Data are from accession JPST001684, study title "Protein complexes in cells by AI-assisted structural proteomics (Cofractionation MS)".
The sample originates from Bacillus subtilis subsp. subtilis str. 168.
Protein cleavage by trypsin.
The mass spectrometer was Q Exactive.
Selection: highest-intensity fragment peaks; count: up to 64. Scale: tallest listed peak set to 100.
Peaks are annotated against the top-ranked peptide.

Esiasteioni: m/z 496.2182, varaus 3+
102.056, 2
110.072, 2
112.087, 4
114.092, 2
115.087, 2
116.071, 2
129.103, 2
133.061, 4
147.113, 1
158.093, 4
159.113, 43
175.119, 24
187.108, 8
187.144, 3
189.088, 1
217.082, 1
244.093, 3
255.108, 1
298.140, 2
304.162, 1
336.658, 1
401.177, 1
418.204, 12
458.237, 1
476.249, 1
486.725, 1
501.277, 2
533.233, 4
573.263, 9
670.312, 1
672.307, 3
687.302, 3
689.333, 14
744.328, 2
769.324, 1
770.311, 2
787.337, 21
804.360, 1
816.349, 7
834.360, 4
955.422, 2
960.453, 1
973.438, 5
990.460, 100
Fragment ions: -
Hits: unidentified
Precursor neutral mass: 1485.633 Da